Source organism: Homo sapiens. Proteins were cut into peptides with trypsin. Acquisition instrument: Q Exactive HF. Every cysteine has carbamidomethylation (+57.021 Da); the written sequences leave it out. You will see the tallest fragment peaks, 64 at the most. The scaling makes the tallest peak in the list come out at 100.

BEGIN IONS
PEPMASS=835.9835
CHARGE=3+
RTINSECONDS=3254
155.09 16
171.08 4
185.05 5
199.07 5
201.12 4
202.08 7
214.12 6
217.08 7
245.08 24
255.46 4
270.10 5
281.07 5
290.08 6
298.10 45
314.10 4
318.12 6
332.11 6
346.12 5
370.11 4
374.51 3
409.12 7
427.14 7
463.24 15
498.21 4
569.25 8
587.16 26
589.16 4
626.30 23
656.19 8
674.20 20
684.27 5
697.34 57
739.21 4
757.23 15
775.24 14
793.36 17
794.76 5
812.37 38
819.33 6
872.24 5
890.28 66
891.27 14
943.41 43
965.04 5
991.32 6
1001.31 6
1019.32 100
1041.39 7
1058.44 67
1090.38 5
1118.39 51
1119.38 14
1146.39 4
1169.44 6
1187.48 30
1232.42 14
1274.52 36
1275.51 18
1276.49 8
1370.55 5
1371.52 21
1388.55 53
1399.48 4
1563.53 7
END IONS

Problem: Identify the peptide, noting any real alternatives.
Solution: HCECSTDEVNSEDMDAYCRK, probability 99%

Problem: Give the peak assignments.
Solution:
ion	m/z
TD-H2O internal	199.07
NS internal	202.08
VN internal	214.12
TD internal	217.08
DE internal	245.08
a2	270.10
CE internal	290.08
b2	298.10
SED-H2O internal	314.10
SED internal	332.11
TDE internal	346.12
b3-H2O	409.12
b3	427.14
y3	463.24
b4	587.16
y4	626.30
b5-H2O	656.19
b5	674.20
y5	697.34
b6-H2O	757.23
b6	775.24
y6	812.37
b7	890.28
y7	943.41
a8	991.32
b8-H2O	1001.31
b8	1019.32
y8	1058.44
a9	1090.38
b9	1118.39
y9	1187.48
b10	1232.42
y10	1274.52
y11-H2O	1370.55
y11-NH3	1371.52
y11	1388.55
b13	1563.53

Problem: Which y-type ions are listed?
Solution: y3, y4, y5, y6, y7, y8, y9, y10 and y11.